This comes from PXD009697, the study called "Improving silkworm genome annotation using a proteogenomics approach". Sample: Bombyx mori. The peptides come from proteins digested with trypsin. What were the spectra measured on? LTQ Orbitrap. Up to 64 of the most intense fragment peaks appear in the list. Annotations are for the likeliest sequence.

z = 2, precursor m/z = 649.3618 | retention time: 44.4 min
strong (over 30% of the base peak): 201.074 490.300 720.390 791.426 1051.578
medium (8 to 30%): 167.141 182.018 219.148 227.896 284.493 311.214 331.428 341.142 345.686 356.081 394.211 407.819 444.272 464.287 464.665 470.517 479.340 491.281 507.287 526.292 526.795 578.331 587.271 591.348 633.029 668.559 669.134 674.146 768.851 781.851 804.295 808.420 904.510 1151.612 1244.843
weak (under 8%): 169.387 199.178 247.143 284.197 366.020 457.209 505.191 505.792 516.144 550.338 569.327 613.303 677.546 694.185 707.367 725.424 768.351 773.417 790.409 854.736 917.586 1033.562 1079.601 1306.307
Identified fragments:
ion	m/z
y7	791.426
y6	720.390
y9	1051.578
y4	490.300
b5	578.331
y5	591.348
b3	394.211
y8	904.510
b7	808.420
y9++ isotope	526.795
b10	1151.612
y9++	526.292
a2	219.148
b7-H2O	790.409
b2	247.143
b6	707.367
a5	550.338
y7-H2O	773.417
y9-H2O	1033.562
Assignment: FVFLAQ[Deamidated]TPFVK - 99%
Modifications: deamidation on Q6; Elemental formula: C66H96N12O15; Mass error: -2.1 ppm; Share of listed intensity explained: 37%; Bond coverage: 7 of 10